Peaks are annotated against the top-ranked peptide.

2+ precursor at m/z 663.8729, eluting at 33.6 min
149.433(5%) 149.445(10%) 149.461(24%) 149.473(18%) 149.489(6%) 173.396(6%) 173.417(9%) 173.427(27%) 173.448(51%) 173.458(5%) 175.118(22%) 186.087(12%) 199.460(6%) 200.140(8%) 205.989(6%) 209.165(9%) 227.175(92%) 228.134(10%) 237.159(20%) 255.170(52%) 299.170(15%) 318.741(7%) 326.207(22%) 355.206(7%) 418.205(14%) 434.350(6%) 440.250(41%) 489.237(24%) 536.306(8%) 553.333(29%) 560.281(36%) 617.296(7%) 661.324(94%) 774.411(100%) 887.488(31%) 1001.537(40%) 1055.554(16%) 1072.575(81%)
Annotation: y1 = 175.118, int(AN) = 186.087, int(NL-CO) = 200.140, a2 = 227.175, int(NL) = 228.134, b2-H2O = 237.159, b2 = 255.170, int(ANL) = 299.170, b3 = 326.207, y4 = 418.205, b4 = 440.250, y5 = 489.237, b5-NH3 = 536.306, b5 = 553.333, y6 = 560.281, y7 = 661.324, y8 = 774.411, y9 = 887.488, y10 = 1001.537, y11-NH3 = 1055.554, y11 = 1072.575
Proposed peptides:
#1 [+42.0106]-LVANLITAAGADR: 75%

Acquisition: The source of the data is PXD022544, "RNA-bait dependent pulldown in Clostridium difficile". The origin of the sample is Clostridioides difficile 630. Conditions of this sample: strain: 630; material: cell lysate; extract: RNA-bait pull-down eluate (streptavidin beads). Digestion protease: trypsin. The instrument was Orbitrap Fusion, and the fragmentation method was HCD.